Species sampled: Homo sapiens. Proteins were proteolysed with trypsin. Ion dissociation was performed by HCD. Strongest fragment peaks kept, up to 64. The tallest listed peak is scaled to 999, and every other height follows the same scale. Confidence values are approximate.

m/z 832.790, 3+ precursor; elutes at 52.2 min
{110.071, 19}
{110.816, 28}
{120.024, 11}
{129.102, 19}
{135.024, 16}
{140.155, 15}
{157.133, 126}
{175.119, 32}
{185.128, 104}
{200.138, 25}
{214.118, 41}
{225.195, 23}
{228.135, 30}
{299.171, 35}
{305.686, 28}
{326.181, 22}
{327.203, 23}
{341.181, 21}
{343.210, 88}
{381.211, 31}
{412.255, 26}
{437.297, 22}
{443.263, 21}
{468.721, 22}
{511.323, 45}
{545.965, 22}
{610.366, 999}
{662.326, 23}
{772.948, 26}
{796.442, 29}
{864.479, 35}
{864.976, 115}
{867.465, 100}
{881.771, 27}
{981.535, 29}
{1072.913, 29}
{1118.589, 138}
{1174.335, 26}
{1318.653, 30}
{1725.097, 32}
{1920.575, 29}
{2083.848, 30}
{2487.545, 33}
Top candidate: ALVNLAADPGLHETLLAADPGLPAR isolated at M+1
Estimated probability: 0.90
Modified residues: none
Formula: C111H183N31O34
Intensity explained: 72%
From protein: Protein HGH1 homolog (HGH1, Q9BTY7)
Measured neutral mass: 2495.348 Da (M+1 peak)
Stretches of unproven order: A1-L2, V3-L5, A6-D8, P9-L16, A17-D19, P20-L22, P23-A24
Peak labels:
110.071 → Imm-H
157.133 → a2
175.119 → y1
185.128 → b2
200.138 → internal NL-28
214.118 → internal VN
228.135 → internal NL
299.171 → internal NLA
305.686 → y6(2+)
326.181 → y3-17
327.203 → internal LVN
343.210 → y3
381.211 → b4-17
511.323 → b5
610.366 → y6
864.479 → y17(2+)
864.976 → y17(2+) M+1
867.465 → y9